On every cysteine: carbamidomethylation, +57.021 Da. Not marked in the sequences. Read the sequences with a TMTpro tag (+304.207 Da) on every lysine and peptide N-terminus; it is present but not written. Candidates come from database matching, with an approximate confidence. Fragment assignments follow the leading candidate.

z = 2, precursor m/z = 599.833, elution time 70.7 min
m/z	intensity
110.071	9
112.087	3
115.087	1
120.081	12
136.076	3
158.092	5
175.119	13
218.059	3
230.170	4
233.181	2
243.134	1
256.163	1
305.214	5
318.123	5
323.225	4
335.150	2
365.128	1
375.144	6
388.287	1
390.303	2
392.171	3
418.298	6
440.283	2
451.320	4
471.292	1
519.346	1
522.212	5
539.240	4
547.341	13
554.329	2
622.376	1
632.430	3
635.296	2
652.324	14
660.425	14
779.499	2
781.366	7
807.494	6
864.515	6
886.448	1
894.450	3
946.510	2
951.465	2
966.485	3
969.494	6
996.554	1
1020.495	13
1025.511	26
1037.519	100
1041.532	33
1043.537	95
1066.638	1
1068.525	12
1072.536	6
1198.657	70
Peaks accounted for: immonium R-NH3 112.087 | immonium F 120.081 | y(1)-NH3 158.092 | y(1) 175.119 | whole tag 305.214 | y(2)-NH3 318.123 | y(2) 335.150 | FGC internal 365.128 | y(3)-NH3 375.144 | a(1) 390.303 | y(3) 392.171 | b(1) 418.298 | a(2) 519.346 | y(4)-NH3 522.212 | y(4) 539.240 | b(2) 547.341 | a(3) 632.430 | y(5)-NH3 635.296 | y(5) 652.324 | b(3) 660.425 | a(4) 779.499 | y(6) 781.366 | b(4) 807.494 | b(5) 864.515 | parent 1198.657
Suggested sequence: LELFGCR [almost certain]
Mods: only the fixed ones
Formula: C47[13C]7H88N12[15N]2O14S
Monoisotopic mass: 1197.6501 Da
Share of listed intensity explained: 38%
From protein: Neuropilin-2 (Nrp2, O35276)
Species: Rattus norvegicus
Observed mass: 1197.651 Da
Residues whose order the peaks leave open: none

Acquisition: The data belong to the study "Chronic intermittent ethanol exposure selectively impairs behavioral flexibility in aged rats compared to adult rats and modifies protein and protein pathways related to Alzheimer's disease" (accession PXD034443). Species of origin: Rattus norvegicus. Sample details: material: hippocampus; time: young adult (8 weeks old at start); tmt mix: ethanol gavage and water gavage rats; fraction: 13. Digestion of the proteins employed trypsin. The experiment used Q Exactive HF as its mass spectrometer.